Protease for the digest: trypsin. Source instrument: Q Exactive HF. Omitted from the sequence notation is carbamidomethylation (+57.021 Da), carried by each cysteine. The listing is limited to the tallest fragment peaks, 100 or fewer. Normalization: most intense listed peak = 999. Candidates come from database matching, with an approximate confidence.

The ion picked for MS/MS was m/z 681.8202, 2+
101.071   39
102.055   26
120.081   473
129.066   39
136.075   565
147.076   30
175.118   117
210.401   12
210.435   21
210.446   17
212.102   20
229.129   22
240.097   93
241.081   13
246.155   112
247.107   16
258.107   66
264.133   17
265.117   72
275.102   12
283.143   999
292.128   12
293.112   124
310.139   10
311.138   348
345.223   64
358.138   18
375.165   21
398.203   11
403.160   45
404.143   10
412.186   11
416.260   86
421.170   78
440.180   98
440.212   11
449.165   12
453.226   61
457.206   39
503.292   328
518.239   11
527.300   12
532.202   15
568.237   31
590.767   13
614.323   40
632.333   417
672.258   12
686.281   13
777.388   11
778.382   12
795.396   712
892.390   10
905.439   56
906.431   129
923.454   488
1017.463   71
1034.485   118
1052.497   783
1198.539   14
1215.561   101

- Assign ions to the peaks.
  y1 (175.118), y2 (246.155), y3 (345.223), y4 (416.260), y5 (503.292), y6 (632.333), y7 (795.396), y7²⁺ (398.203), y8 (923.454), y9 (1052.497), y10 (1215.561), b2 (311.138), b3 (440.180), b4 (568.237), y2-NH3 (229.129), y6-H2O (614.323), y7-H2O (777.388), y8-H2O (905.439), y8-NH3 (906.431), y8-H2O²⁺ (453.226), y9-H2O (1034.485), y9-NH3²⁺ (518.239), y10-NH3 (1198.539), a2 (283.143), a3 (412.186), internal-EQ-H2O (240.097), internal-EQ (258.107), internal-QY-CO (264.133), internal-YE-CO (265.117), internal-YE-H2O (275.102), internal-QY (292.128), internal-YE (293.112), internal-YEQ-H2O (403.160), internal-YEQ (421.170), imm Q (101.071), imm E (102.055), imm F (120.081), imm Y (136.075)

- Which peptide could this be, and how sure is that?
  FYEQYESAVAR 0.99

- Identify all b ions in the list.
  b2, b3 and b4.

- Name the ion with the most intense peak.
  Ion a2 is the peak at m/z 283.143: the first 2 residues (FY), charge 1+, minus CO.

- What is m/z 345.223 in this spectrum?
  The ion at m/z 345.223 is y3, corresponding to the last 3 residues (VAR), charge 1+.